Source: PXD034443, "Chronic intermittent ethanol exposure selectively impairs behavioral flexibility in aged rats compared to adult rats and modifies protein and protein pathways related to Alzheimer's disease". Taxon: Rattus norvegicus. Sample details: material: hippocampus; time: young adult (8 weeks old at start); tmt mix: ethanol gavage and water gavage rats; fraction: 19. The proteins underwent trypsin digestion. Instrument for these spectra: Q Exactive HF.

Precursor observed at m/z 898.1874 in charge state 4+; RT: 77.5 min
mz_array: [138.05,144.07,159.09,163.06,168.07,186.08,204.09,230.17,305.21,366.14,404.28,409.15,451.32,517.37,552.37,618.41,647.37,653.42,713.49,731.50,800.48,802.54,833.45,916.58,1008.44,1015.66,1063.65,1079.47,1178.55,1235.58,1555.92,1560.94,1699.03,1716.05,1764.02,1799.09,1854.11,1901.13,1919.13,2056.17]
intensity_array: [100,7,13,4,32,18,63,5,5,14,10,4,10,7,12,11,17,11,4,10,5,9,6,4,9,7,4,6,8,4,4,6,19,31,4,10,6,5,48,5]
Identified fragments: y1 +K(+304.21) (451.32) | y2 +T (552.37) | y3 +T (653.42) | y4 +F (800.48) | b1 +(+304.21)-V (404.28) | b2 +L (517.37) | b3 +T (618.41) | b4 +L (731.50) | b5 +A (802.54) | b6 +N (916.58) | b7 +F (1063.65) | b4-H2O (713.49) | ox HexNAc fragment (138.05) | ox HexNAc fragment (144.07) | ox HexNAc-2H2O (168.07) | ox HexNAc-H2O (186.08) | ox HexNAc (204.09) | ox HexHexNAc (366.14) | Y0 (1716.05) | Y1 (1919.13) | tag ion (305.21)
Proposed sequence: (+304.21)-VLTLANFTTK(+304.21) with an N-glycan of about 1874 Da, composition not settled (0.90)
Measured neutral mass: 3588.720 Da